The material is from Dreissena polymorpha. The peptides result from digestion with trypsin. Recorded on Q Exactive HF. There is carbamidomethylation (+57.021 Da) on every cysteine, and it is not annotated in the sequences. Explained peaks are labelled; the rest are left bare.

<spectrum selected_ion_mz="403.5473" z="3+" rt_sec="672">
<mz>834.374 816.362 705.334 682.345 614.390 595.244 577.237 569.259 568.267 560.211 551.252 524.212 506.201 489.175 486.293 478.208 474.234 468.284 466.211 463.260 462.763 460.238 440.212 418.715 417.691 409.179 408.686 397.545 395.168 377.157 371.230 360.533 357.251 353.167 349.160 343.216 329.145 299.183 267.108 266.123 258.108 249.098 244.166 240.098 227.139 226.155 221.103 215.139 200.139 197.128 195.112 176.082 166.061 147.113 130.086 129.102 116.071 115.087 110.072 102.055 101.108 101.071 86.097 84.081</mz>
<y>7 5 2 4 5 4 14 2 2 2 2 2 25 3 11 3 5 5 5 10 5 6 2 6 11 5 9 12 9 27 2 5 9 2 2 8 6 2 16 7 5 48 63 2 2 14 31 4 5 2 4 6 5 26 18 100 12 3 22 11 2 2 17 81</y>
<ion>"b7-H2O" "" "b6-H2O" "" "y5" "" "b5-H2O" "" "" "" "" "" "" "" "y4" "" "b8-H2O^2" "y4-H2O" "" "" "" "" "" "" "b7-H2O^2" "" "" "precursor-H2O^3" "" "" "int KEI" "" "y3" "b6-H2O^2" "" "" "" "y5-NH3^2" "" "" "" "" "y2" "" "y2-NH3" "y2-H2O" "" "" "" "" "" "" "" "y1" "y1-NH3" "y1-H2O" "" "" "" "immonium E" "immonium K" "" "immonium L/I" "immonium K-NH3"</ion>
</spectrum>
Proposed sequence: FLCSSKEIPK
P(correct): 90%
Formula: C54H89N13O16S | Theoretical neutral mass: 1207.6271 Da | Precursor mass error: -5.8 ppm | Explained intensity: 56% | Cleavages seen: 5 of 9 | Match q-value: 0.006 | From protein: J domain-containing protein (DPMN_119967, A0A9D4JPU2) | Residues: 2196-2205 | Protein's organism: Dreissena polymorpha | Observed mass: 1207.620 Da | Order not fixed by the main ion series: F1-S5